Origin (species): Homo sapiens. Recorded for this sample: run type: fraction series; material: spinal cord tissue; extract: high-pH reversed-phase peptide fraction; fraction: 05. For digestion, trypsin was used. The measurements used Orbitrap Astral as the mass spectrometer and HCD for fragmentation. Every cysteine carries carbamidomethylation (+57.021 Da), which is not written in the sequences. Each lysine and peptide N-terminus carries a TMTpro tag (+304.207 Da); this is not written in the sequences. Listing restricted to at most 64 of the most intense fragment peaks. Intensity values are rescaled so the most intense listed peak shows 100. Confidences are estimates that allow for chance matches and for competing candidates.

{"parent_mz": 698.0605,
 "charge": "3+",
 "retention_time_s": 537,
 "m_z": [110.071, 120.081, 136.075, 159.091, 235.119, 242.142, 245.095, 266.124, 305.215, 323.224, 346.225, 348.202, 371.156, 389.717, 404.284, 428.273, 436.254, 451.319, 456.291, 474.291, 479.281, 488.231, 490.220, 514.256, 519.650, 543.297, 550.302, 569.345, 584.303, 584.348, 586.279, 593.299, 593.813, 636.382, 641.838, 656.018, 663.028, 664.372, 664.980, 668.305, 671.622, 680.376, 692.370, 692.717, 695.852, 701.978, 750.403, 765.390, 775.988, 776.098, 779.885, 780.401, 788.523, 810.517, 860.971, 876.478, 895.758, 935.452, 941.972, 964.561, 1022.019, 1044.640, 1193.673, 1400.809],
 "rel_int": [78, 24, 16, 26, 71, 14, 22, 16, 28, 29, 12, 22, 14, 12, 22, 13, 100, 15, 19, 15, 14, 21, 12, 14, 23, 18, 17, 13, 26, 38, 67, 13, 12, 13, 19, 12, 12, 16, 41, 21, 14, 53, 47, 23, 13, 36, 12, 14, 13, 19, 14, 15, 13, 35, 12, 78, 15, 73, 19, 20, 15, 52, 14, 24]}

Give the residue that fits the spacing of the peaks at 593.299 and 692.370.
It works out to 99.071, which fits valine (V) (residue mass 99.068).

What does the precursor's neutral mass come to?
(m/z − 1.00728) × 3 = 2091.160 Da.

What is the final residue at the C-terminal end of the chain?
Arginine, i.e. R.

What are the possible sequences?
#1 CQVEGGLPHILQLPAR [99%]

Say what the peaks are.
110.071 (imm(H)); 935.452 (b6); 1044.640 (y9); 692.370 (b3); 584.348 (y5); 810.517 (y7); 305.215 (intact tag); 1400.809 (y13); 348.202 (int. LPH); 456.291 (y4); 641.838 (b9(2+)); 664.372 (a3); 474.291 (y8(2+)); 593.299 (b2); 636.382 (y12(2+))

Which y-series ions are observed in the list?
y4, y5, y7, y8, y9, y12 and y13.

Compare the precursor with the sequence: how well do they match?
Error +0.6 ppm vs. calculated m/z 698.0601.

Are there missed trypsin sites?
Count: 0.

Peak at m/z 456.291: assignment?
Ion y4 is the peak at m/z 456.291: the last 4 residues (LPAR), charge 1+.